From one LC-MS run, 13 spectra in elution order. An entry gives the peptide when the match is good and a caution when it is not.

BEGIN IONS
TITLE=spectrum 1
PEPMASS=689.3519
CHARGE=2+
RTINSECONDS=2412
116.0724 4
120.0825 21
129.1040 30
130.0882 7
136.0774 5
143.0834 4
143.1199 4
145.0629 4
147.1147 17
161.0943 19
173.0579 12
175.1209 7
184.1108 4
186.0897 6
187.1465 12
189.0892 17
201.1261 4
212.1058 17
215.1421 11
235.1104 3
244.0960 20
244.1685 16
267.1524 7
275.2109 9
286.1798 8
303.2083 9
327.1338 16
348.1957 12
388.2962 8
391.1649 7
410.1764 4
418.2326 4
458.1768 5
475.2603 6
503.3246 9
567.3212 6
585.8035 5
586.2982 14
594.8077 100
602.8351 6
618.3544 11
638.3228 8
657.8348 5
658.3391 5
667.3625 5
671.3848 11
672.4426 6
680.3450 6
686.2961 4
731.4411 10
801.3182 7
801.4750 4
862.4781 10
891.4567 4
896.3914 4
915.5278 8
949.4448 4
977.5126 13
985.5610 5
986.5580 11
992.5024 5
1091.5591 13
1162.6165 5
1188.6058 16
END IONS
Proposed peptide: TSPNDMIDDIKK selected as M+1 - near certain
Monoisotopic mass: 1375.6653 Da; Cleavages seen: 11 of 11; Precursor neutral mass: 1376.689 Da (M+1 peak)
Peak identities: {"y1": 147.1147, "y2": 275.2109, "y3": 388.2962, "y4": 503.3246, "y5": 618.3544, "y6": 731.4411, "y7": 862.4781, "y8": 977.5126, "y9": 1091.5591, "y10": 1188.6058, "y10^2": 594.8077, "y11^2": 638.3228, "b2": 189.0892, "y1-H2O": 129.1040, "y1-NH3": 130.0882, "y10-H2O^2": 585.8035, "y10-NH3^2": 586.2982, "a2": 161.0943, "internal PN-CO": 184.1108, "internal PN": 212.1058, "internal PND": 327.1338, "internal PNDM": 458.1768}

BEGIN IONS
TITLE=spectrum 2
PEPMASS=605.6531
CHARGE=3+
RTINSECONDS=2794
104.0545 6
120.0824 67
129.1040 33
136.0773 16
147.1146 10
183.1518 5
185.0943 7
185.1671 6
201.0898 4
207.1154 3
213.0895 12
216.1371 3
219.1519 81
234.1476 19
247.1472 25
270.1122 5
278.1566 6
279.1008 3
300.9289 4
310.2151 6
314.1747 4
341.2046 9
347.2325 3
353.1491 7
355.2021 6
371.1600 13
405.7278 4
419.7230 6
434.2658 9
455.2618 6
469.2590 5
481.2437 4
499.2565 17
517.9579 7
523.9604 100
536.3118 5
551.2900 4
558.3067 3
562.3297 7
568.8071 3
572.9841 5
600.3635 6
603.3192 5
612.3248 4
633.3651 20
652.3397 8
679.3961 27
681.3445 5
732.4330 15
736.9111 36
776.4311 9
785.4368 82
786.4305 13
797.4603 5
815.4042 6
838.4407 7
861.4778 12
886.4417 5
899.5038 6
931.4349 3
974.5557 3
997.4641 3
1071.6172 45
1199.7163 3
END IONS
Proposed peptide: ADKVIVGGGMAYTFDAAK selected as M+1 - likely
Precursor neutral mass: 1813.937 Da (M+1 peak)
Peak identities: {"y1": 147.1146, "y5": 551.2900, "y6": 652.3397, "y7": 815.4042, "y8": 886.4417, "b9": 797.4603, "y1-H2O": 129.1040, "immonium M": 104.0545, "immonium F": 120.0824, "immonium Y": 136.0773}

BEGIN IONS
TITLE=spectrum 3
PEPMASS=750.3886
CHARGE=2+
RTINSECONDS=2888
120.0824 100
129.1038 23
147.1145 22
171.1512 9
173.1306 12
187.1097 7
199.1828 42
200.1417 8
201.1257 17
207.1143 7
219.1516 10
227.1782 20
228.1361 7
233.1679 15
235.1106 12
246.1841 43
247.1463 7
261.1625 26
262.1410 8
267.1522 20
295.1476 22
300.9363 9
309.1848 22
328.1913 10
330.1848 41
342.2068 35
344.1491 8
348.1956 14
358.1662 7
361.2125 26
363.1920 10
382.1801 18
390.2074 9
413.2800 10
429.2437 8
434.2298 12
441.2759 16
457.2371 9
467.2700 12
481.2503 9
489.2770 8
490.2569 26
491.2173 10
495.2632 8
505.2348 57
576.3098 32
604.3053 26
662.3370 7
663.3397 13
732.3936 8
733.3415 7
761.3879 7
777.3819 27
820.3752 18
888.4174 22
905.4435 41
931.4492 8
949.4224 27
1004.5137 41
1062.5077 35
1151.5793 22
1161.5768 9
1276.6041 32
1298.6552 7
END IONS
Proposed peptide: ISFFVQNTQATDK selected as M+1 - near certain
Monoisotopic mass: 1497.7464 Da; Cleavages seen: 10 of 12; Precursor neutral mass: 1498.763 Da (M+1 peak)
Peak identities: {"y1": 147.1145, "y2": 262.1410, "y3": 363.1920, "y4": 434.2298, "y6": 663.3397, "y7": 777.3819, "y8": 905.4435, "y9": 1004.5137, "y10": 1151.5793, "y11": 1298.6552, "b2": 201.1257, "b3": 348.1956, "b4": 495.2632, "y1-H2O": 129.1038, "y8-NH3": 888.4174, "b3-H2O": 330.1848, "a2": 173.1306, "a4": 467.2700, "internal SFF": 382.1801, "internal SFFV": 481.2503, "immonium F": 120.0824}

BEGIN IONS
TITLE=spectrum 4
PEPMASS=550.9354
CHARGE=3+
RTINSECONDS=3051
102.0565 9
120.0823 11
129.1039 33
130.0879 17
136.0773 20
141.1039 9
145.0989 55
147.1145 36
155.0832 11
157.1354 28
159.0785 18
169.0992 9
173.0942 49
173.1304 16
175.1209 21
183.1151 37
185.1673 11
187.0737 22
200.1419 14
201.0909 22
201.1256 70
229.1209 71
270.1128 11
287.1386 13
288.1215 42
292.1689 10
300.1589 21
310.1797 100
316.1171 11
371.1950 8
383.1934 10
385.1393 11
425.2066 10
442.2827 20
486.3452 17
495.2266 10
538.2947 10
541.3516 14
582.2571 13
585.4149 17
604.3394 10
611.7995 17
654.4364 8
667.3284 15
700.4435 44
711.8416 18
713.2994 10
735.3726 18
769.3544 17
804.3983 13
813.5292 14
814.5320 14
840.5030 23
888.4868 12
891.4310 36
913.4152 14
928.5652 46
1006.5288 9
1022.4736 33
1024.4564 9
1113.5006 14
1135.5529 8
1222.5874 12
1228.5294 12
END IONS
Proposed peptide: LDAESLMSHELDYK - likely
Precursor neutral mass: 1649.784 Da
Peak identities: {"y1": 147.1145, "y2": 310.1797, "y3": 425.2066, "y4": 538.2947, "y6": 804.3983, "y7": 891.4310, "y8": 1022.4736, "y9": 1135.5529, "y10": 1222.5874, "y10^2": 611.7995, "y12^2": 711.8416, "y13^2": 769.3544, "b2": 229.1209, "b3": 300.1589, "b10": 1113.5006, "y1-H2O": 129.1039, "y1-NH3": 130.0879, "y2-H2O": 292.1689, "a2": 201.1256, "internal AES-H2O": 270.1128, "internal AES": 288.1215, "internal DAE": 316.1171, "internal HELD": 495.2266, "immonium E": 102.0565, "immonium Y": 136.0773}

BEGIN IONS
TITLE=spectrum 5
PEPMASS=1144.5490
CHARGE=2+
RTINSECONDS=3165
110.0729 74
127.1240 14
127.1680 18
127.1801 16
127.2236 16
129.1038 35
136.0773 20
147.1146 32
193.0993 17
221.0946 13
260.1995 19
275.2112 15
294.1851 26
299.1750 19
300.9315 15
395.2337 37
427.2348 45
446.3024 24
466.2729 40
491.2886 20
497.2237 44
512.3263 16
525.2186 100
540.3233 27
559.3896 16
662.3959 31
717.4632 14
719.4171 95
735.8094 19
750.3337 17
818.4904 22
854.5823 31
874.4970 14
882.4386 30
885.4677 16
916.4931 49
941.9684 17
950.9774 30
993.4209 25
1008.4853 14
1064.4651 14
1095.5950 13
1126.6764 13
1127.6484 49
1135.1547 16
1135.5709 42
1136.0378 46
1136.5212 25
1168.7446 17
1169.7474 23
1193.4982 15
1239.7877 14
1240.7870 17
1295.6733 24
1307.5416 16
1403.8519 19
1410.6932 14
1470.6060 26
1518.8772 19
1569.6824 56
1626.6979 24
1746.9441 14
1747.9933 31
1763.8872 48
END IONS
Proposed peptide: (fo)-MIDHPQQDAENYVGPVATFK - long shot
Precursor neutral mass: 2287.083 Da
Peak identities: {"y1": 147.1146, "y2": 294.1851, "y3": 395.2337, "y4": 466.2729, "y6": 662.3959, "y7": 719.4171, "y8": 818.4904, "y10": 1095.5950, "y12": 1295.6733, "y13": 1410.6932, "y16": 1763.8872, "y16^2": 882.4386, "y17^2": 950.9774, "y18^2": 1008.4853, "b4": 525.2186, "b6": 750.3337, "b8": 993.4209, "b9": 1064.4651, "b10": 1193.4982, "b11": 1307.5416, "b12": 1470.6060, "b12^2": 735.8094, "b13": 1569.6824, "b14": 1626.6979, "y1-H2O": 129.1038, "y17-H2O^2": 941.9684, "a4": 497.2237, "prec-NH3^2": 1136.0378, "immonium H": 110.0729, "immonium Y": 136.0773}

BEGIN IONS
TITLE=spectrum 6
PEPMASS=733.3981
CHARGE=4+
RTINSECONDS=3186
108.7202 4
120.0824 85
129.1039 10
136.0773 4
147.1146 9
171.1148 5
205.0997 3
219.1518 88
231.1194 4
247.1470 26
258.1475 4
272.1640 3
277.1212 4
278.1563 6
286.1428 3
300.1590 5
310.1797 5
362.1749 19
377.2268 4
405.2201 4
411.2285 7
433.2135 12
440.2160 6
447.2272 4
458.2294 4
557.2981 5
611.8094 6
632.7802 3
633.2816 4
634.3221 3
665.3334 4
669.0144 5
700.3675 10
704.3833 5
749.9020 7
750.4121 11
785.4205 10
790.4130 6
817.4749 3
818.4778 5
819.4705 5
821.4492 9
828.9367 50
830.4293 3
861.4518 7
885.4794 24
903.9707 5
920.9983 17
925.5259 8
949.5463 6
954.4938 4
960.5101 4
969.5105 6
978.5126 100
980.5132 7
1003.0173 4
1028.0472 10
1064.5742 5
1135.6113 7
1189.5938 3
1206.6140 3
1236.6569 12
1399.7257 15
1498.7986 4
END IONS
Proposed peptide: FGPDLKPVAPTFDINKEENINNVVMK selected as M+1 - very likely
Monoisotopic mass: 2928.5055 Da; Cleavages seen: 12 of 25; Precursor neutral mass: 2929.563 Da (M+1 peak)
Peak identities: {"y1": 147.1146, "y2": 278.1563, "y3": 377.2268, "y6": 704.3833, "y7": 817.4749, "y10": 1189.5938, "y14^2": 830.4293, "y15^2": 903.9707, "y16^2": 954.4938, "y17^2": 1003.0173, "y17^3": 669.0144, "b2": 205.0997, "b9": 925.5259, "b14": 1498.7986, "b14^2": 749.9020, "y1-H2O": 129.1039, "immonium F": 120.0824, "y7 iso1": 818.4778}

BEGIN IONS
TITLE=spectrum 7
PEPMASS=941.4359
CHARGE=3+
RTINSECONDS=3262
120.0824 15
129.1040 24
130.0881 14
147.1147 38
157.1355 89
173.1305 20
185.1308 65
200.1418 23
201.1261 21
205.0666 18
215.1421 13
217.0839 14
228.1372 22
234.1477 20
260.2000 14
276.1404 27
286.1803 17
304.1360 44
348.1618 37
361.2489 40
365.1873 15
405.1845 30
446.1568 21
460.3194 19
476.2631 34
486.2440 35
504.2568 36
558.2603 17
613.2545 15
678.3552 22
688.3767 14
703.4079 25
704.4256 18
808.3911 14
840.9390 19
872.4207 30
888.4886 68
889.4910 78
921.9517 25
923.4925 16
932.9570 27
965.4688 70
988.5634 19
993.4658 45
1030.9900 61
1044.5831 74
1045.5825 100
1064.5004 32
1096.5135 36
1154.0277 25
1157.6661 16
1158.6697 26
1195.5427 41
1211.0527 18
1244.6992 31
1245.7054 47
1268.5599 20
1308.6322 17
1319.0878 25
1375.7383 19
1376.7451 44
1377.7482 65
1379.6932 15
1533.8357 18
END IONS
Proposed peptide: ALTDNDMMSVQTAVGDRYVMEEMSK selected as M+1 - near certain
Monoisotopic mass: 2820.2438 Da; Cleavages seen: 13 of 24; Precursor neutral mass: 2821.286 Da (M+1 peak)
Peak identities: {"y1": 147.1147, "y2": 234.1477, "y3": 365.1873, "y14^2": 808.3911, "y15^2": 872.4207, "y16^2": 921.9517, "y17^2": 965.4688, "y18^2": 1030.9900, "y19^2": 1096.5135, "y20^2": 1154.0277, "y21^2": 1211.0527, "y22^2": 1268.5599, "y23^2": 1319.0878, "b2": 185.1308, "b3": 286.1803, "y1-H2O": 129.1040, "y1-NH3": 130.0881, "y3-NH3": 348.1618, "b6-NH3": 613.2545, "a2": 157.1355, "internal AVG": 228.1372, "internal TDND": 446.1568}

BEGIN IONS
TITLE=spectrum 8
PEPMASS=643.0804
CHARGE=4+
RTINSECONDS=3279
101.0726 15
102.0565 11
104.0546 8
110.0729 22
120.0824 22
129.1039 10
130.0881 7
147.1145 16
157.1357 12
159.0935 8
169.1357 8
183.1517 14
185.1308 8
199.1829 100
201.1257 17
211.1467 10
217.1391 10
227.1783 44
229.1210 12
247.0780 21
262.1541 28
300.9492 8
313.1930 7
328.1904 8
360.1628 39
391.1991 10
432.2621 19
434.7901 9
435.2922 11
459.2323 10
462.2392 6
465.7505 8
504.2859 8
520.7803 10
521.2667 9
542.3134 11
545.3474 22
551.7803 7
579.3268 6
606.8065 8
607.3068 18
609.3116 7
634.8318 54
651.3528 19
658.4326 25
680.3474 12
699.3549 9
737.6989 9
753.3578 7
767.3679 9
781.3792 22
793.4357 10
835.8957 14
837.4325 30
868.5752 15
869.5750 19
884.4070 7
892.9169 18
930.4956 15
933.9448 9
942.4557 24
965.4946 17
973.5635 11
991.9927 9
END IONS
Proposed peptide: ILMDLVVNHTSDQHQWFIESR selected as M+1 - near certain
Monoisotopic mass: 2567.2591 Da; Cleavages seen: 15 of 20; Precursor neutral mass: 2568.292 Da (M+1 peak)
Peak identities: {"y2": 262.1541, "y3": 391.1991, "y4": 504.2859, "y5": 651.3528, "y6": 837.4325, "y7": 965.4946, "y8^2": 551.7803, "y12^2": 767.3679, "y13^2": 835.8957, "y14^2": 892.9169, "y15^2": 942.4557, "y16^2": 991.9927, "y17^3": 699.3549, "y18^3": 737.6989, "y19^3": 781.3792, "b2": 227.1783, "y9-H2O^2": 606.8065, "y14-NH3^2": 884.4070, "y15-NH3^2": 933.9448, "a2": 199.1829, "internal DL-CO": 201.1257, "internal DL": 229.1210, "internal MD": 247.0780, "internal VVN": 313.1930, "internal DLV": 328.1904, "internal LMD": 360.1628, "internal MDLV": 459.2323, "immonium Q": 101.0726, "immonium E": 102.0565, "immonium M": 104.0546, "immonium H": 110.0729, "immonium F": 120.0824, "immonium W": 159.0935, "y9-H2O^2 iso1": 607.3068}

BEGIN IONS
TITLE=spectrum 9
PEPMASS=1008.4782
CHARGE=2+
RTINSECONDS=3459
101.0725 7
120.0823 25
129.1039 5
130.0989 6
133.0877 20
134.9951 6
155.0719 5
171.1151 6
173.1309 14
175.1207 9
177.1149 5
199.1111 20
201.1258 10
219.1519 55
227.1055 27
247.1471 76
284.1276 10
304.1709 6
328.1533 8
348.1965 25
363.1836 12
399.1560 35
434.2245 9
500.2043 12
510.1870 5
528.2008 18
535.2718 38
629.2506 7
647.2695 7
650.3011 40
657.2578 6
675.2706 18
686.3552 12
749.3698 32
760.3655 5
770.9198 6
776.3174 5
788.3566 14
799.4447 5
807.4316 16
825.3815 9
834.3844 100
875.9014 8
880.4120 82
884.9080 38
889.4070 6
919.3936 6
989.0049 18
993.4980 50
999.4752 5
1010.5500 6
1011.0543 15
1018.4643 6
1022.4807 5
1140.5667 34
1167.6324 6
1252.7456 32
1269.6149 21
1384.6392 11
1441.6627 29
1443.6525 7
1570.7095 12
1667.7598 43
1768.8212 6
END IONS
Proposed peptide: FVTPEGDEFIMVDTAGMR selected as M+1 - near certain
Monoisotopic mass: 2013.9176 Da; Cleavages seen: 15 of 17; Precursor neutral mass: 2014.942 Da (M+1 peak)
Peak identities: {"y1": 175.1207, "y3": 363.1836, "y4": 434.2245, "y5": 535.2718, "y6": 650.3011, "y7": 749.3698, "y8": 880.4120, "y9": 993.4980, "y10": 1140.5667, "y11": 1269.6149, "y12": 1384.6392, "y13": 1441.6627, "y14": 1570.7095, "y15": 1667.7598, "y15^2": 834.3844, "y16": 1768.8212, "y16^2": 884.9080, "b2": 247.1471, "b3": 348.1965, "y15-H2O^2": 825.3815, "y16-H2O^2": 875.9014, "a2": 219.1519, "internal TP-CO": 171.1151, "internal VT-CO": 173.1309, "internal TP": 199.1111, "internal VT": 201.1258, "internal PE": 227.1055, "internal PEG": 284.1276, "internal TPE": 328.1533, "internal PEGD": 399.1560, "internal PEGDE": 528.2008, "internal PEGDEF": 675.2706, "immonium F": 120.0823}

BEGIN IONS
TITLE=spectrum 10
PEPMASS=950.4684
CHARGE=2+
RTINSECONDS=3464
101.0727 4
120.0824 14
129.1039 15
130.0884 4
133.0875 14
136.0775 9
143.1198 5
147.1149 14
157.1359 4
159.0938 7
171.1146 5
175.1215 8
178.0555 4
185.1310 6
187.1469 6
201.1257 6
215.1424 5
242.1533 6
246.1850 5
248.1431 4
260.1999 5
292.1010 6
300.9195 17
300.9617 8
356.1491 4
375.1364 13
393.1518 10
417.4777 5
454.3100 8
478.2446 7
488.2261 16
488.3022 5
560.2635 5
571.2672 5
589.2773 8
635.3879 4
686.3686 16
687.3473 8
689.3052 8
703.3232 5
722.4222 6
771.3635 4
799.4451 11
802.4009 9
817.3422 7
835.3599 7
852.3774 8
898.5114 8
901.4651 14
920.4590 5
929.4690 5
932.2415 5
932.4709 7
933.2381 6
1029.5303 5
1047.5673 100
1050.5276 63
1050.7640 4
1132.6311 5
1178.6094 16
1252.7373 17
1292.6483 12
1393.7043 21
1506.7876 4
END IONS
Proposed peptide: GSM(ox)TLTNMPPMSFELVK selected as M+1 - near certain
Monoisotopic mass: 1897.8988 Da; Cleavages seen: 10 of 16; Precursor neutral mass: 1898.922 Da (M+1 peak)
Peak identities: {"y1": 147.1149, "y2": 246.1850, "y5": 635.3879, "y6": 722.4222, "y9": 1047.5673, "y10": 1178.6094, "y11": 1292.6483, "y12": 1393.7043, "y13": 1506.7876, "b3": 292.1010, "b4": 393.1518, "b8": 852.3774, "y1-H2O": 129.1039, "y1-NH3": 130.0884, "b4-H2O": 375.1364, "b5-H2O": 488.2261, "b6-H2O": 589.2773, "b7-H2O": 703.3232, "internal PPMSF": 560.2635, "internal PPMSFE": 689.3052, "immonium F": 120.0824}

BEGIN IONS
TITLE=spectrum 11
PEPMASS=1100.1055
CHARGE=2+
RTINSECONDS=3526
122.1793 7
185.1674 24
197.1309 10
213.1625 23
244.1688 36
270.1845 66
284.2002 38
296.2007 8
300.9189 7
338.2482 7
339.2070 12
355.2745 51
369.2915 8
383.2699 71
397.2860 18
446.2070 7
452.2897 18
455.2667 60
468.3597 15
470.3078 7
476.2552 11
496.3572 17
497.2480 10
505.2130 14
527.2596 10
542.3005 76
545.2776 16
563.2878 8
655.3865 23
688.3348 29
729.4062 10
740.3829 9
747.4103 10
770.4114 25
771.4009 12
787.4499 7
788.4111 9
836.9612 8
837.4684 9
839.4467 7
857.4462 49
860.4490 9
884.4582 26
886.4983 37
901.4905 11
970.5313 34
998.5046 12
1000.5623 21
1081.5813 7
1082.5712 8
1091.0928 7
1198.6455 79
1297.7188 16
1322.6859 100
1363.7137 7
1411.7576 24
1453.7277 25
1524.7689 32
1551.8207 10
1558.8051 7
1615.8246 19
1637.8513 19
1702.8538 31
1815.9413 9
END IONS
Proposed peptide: VIGLLSGM(ox)NVVELSDISPNPK selected as M+1 - near certain
Monoisotopic mass: 2197.1664 Da; Cleavages seen: 16 of 20; Precursor neutral mass: 2198.196 Da (M+1 peak)
Peak identities: {"y2": 244.1688, "y4": 455.2667, "y5": 542.3005, "y6": 655.3865, "y7": 770.4114, "y8": 857.4462, "y9": 970.5313, "y11": 1198.6455, "y12": 1297.7188, "y13": 1411.7576, "y14": 1558.8051, "y15": 1615.8246, "y16": 1702.8538, "y17": 1815.9413, "b2": 213.1625, "b3": 270.1845, "b4": 383.2699, "b5": 496.3572, "b8": 787.4499, "b9": 901.4905, "b10": 1000.5623, "y15-CH4SO": 1551.8207, "b9-NH3": 884.4582, "a2": 185.1674, "a4": 355.2745, "a5": 468.3597, "prec-NH3^2": 1091.0928, "internal IGL": 284.2002, "internal IGLL": 397.2860}

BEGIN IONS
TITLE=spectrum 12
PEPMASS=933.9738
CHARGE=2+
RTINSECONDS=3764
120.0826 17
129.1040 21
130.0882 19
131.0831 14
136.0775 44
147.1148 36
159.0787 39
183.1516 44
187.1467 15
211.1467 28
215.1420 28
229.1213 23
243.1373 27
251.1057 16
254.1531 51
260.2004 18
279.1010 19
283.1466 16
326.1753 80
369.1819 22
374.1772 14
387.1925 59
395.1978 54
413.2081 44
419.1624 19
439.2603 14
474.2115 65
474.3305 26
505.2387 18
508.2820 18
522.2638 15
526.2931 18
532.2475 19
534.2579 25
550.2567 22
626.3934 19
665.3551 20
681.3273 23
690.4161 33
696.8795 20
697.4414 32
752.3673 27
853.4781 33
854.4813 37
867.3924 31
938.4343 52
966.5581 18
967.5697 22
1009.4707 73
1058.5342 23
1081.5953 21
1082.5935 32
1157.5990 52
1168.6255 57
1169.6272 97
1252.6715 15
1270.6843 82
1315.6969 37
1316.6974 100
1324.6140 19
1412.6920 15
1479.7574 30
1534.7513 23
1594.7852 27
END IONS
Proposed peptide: GTLDYFSDLYSETLIK selected as M+2 - near certain
Monoisotopic mass: 1863.9142 Da; Cleavages seen: 11 of 15; Precursor neutral mass: 1865.933 Da (M+2 peak)
Peak identities: {"y1": 147.1148, "y2": 260.2004, "y4": 474.3305, "y6": 690.4161, "y7": 853.4781, "y8": 966.5581, "y9": 1081.5953, "y10": 1168.6255, "y11": 1315.6969, "b2": 159.0787, "b4": 387.1925, "b5": 550.2567, "y1-H2O": 129.1040, "y1-NH3": 130.0882, "b3-H2O": 254.1531, "b4-H2O": 369.1819, "b5-H2O": 532.2475, "a2": 131.0831, "a5": 522.2638, "immonium F": 120.0826, "immonium Y": 136.0775, "y7 iso1": 854.4813, "y8 iso1": 967.5697, "y9 iso1": 1082.5935, "y10 iso1": 1169.6272, "y11 iso1": 1316.6974}

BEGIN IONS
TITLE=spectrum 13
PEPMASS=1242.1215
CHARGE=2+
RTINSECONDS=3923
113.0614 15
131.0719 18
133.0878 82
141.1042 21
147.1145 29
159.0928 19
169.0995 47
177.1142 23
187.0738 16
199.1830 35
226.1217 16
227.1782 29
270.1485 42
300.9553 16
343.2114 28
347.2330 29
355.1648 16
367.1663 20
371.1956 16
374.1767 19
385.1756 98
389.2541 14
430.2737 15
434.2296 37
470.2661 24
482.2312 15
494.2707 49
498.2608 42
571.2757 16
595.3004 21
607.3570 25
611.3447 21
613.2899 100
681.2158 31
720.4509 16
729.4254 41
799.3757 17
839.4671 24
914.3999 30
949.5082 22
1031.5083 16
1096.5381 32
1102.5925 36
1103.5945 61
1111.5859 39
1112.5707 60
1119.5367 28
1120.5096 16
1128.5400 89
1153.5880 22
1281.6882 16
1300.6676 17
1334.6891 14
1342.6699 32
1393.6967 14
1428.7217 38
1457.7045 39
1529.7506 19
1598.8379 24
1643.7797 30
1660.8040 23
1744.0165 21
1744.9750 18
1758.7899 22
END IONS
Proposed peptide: ILPATDLDWDTEYNDLIM(ox)SIK selected as M+1 - near certain
Monoisotopic mass: 2481.1985 Da; Cleavages seen: 13 of 20; Precursor neutral mass: 2482.228 Da (M+1 peak)
Peak identities: {"y1": 147.1145, "y3": 347.2330, "y4": 494.2707, "y5": 607.3570, "y6": 720.4509, "y8": 949.5082, "y9": 1112.5707, "y11": 1342.6699, "y12": 1457.7045, "y13": 1643.7797, "y14": 1758.7899, "y19^2": 1128.5400, "b2": 227.1782, "b6": 611.3447, "b8": 839.4671, "y4-CH4SO": 430.2737, "y12-CH4SO": 1393.6967, "y19-CH4SO^2": 1096.5381, "y19-H2O^2": 1119.5367, "a2": 199.1830, "internal PAT": 270.1485, "internal PATD": 385.1756, "internal PATDL": 498.2608, "internal PATDLD": 613.2899, "immonium W": 159.0928}

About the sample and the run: Five meat-spoiling bacteria (Brochothrix thermosphacta and four lactic acid bacteria of the genera Carnobacterium and Leuconostoc) were grown in a meat simulation medium under constant aeration with air, 100% N2, 30% CO2/70% O2 or 30% CO2/70% N2. The study asks how oxygen and carbon dioxide reshape each species' proteome, using label-free quantitative proteomics of exponential-phase cells from triplicate cultures. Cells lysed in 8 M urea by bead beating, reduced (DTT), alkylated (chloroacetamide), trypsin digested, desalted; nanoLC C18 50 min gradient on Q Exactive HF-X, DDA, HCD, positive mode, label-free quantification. Conditions of this sample: material: bacterial cells; medium: meat simulation medium; time: exponential growth phase. enzyme=trypsin. The instrument was Q Exactive HF-X, and the fragmentation method was HCD.